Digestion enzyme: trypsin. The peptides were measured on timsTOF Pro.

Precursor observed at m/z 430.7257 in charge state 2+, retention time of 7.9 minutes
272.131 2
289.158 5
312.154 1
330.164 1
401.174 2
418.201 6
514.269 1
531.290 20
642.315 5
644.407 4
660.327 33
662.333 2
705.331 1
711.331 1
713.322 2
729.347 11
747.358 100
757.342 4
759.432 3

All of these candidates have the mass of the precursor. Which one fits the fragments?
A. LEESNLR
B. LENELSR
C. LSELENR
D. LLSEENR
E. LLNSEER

It's C: LSELENR. Ion types: b and y; matched: 1 for A, 1 for B, 6 for C, 3 for D and 1 for E.

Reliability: 99%
Peak assignments: 289.158: y2 | 418.201: y3 | 531.290: y4 | 660.327: y5 | 747.358: y6 | 330.164: b3 | 272.131: y2-NH3 | 401.174: y3-NH3 | 642.315: y5-H2O | 729.347: y6-H2O | 312.154: b3-H2O